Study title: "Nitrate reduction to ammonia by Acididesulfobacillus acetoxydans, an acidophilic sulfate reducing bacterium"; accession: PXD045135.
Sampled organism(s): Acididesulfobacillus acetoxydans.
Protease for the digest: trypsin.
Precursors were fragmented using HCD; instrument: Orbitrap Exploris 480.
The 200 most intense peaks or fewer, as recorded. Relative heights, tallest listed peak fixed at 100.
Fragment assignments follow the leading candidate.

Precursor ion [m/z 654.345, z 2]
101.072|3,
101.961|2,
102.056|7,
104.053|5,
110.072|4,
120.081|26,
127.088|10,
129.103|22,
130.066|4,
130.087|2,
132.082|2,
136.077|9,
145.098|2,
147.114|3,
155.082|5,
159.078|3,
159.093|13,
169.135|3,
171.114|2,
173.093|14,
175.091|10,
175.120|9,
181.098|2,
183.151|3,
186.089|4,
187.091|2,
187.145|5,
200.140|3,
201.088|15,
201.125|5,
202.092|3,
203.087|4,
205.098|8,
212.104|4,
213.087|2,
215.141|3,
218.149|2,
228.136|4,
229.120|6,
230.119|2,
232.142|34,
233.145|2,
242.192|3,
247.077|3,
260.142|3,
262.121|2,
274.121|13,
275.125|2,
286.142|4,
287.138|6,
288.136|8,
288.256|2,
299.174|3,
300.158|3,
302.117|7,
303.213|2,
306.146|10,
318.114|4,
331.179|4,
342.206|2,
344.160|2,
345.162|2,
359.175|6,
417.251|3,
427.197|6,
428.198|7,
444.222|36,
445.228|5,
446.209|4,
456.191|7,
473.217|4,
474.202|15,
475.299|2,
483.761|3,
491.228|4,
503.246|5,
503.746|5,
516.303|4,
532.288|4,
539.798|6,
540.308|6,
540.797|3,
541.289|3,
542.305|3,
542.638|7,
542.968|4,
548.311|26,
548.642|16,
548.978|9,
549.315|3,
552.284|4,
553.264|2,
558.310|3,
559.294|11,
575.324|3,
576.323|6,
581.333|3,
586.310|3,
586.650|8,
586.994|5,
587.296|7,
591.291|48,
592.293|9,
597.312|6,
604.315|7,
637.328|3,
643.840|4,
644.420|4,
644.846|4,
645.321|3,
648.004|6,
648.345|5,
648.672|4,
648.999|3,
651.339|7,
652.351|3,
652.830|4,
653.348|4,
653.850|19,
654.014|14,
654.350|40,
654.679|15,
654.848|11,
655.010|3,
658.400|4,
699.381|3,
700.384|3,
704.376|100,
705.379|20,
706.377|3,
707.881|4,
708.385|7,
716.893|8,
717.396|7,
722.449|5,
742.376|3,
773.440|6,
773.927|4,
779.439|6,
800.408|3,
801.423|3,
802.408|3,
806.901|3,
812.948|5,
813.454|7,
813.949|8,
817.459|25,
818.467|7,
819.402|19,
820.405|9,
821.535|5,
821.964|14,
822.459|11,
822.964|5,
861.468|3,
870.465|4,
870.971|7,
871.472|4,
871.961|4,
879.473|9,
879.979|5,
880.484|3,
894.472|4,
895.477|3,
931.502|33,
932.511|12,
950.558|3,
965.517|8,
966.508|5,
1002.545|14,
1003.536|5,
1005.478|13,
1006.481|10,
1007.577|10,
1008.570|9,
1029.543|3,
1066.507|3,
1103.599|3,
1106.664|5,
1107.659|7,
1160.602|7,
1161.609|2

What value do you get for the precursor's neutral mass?
1306.675 Da. Working: subtract the proton mass 1.00728 from the m/z, then multiply by 2.

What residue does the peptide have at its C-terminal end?
The residue is arginine (R).

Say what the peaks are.
* 120.08 = imm(F)
* 145.10 = int. TA-CO
* 155.08 = int. TA-H2O
* 159.08 = int. GT
* 173.09 = int. TA
* 175.12 = y1
* 186.09 = int. AN
* 200.14 = int. NI-CO
* 205.10 = b2
* 213.09 = int. PD
* 228.14 = int. NI
* 232.14 = y2
* 233.15 = y2 13C
* 287.14 = int. TAN
* 288.14 = b3-H2O
* 299.17 = int. ANI
* 306.15 = b3
* 344.16 = int. GTAN
* 359.18 = b4-H2O
* 427.20 = y4-NH3
* 444.22 = y4
* 445.23 = y4 13C
* 473.22 = b5-H2O
* 474.20 = b5-NH3
* 491.23 = b5
* 591.29 = y5
* 592.29 = y5 13C
* 604.32 = b6
* 699.38 = b7-H2O
* 704.38 = y6
* 705.38 = y6 13C
* 706.38 = y6 13C2
* 817.46 = y7
* 818.47 = y7 13C
* 931.50 = y8
* 932.51 = y8 13C
* 1002.55 = y9
* 1103.60 = y10
* 1160.60 = y11
* 1161.61 = y11 13C

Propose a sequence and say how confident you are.
FGTANILFPDGR - confident
Apparently also in the isolation window: AEVGEVYLVVTK (2+, m/z 653.87): y1 147.11, b2 201.09, b3 300.16, y6 722.45, y8 950.56, y9 1007.58